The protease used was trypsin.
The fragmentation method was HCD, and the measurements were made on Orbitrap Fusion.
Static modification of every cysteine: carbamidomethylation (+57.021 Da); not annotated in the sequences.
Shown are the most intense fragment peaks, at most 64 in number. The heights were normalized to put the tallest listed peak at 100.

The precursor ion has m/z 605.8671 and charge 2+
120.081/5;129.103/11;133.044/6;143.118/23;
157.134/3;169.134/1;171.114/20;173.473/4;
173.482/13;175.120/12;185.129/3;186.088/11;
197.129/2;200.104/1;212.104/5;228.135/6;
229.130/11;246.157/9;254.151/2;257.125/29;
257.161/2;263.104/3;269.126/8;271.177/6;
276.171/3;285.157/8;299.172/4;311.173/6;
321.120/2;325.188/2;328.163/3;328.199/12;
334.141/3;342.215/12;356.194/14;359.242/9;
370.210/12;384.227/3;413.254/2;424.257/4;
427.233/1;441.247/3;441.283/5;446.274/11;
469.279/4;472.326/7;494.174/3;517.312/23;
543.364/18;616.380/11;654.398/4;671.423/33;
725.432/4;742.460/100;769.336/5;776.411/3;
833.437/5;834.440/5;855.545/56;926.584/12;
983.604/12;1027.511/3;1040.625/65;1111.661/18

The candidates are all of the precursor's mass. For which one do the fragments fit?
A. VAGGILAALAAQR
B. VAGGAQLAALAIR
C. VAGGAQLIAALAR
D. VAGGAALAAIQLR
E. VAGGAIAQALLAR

E; VAGGAIAQALLAR. b and y ions matched: 8 for A, 13 for B, 12 for C, 12 for D and 17 for E.

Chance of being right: 0.99
Peaks accounted for: y7 (742.460), y11 (1040.625), y8 (855.545), y6 (671.423), int(AGGA) (257.125), a2 (143.118), b2 (171.114), y5 (543.364), y12 (1111.661), b5 (356.194), y9 (926.584), a5 (328.199), y1 (175.120), y3-17 (342.215), y10 (983.604), y2-17 (229.130), int(AGG) (186.088), y2 (246.157), y3 (359.242), b4 (285.157), y4 (472.326), b3 (228.135), a6 (441.283), int(GGAI) (299.172), y7-17 (725.432), b6 (469.279), y6-17 (654.398), int(AI-28) (157.134), int(AI) (185.129), int(AIAQ) (384.227), a4 (257.161), int(AQ) (200.104)
Looks chimeric with: FKFDACPNGCVASIAR, charge 3, m/z 604.96; its peaks: b2 (276.171), y4 (446.274), y5 (517.312), y6 (616.380), b6 (769.336), y7 (776.411), y8 (833.437)